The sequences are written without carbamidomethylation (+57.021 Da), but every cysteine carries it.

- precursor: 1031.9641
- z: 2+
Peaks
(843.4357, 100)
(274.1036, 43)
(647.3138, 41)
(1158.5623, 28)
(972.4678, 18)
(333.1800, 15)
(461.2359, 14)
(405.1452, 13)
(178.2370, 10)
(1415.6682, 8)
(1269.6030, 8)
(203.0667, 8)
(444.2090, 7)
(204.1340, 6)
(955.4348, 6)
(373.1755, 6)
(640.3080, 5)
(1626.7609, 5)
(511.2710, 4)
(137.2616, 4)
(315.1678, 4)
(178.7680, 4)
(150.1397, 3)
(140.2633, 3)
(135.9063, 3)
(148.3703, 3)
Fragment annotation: 203.0667: b2, 204.1340: y2, 274.1036: b3, 315.1678: y3-H2O, 333.1800: y3, 373.1755: b4, 405.1452: int. M[+15.9949]EQ, 444.2090: y4-NH3, 461.2359: y4, 640.3080: int. PVWQE, 647.3138: y5, 843.4357: y7, 972.4678: y8, 1158.5623: y9, 1269.6030: y10-NH3, 1415.6682: y11, 1626.7609: y14-CH4SO
Best hit: SDAVGAM[+15.9949]EQWEPVWQEGK, 99%
PTMs: oxidation on M7
Molecular formula: C90H131N23O31S
Calculated mass: 2061.9102 Da
Share of listed intensity explained: 89%
Bonds covered: 11 of 17
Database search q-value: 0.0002
From protein: Protein FRG1 homolog (LOC113505933, A0A7E5WVQ6)

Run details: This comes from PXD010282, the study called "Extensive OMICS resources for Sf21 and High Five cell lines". Organisms in this study: Spodoptera frugiperda and Trichoplusia ni. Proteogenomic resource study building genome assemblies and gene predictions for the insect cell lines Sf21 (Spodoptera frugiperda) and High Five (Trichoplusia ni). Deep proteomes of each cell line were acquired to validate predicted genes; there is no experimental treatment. Sample conditions: strain: High Five; material: cells; extract: tryptic peptides, high pH reversed-phase prefractionated; method: MaxQuant Andromeda peak list, HCD FTMS. enzyme=trypsin. These are deconvoluted peaks, so an ion of higher charge, the precursor included, can appear at its 1+ m/z.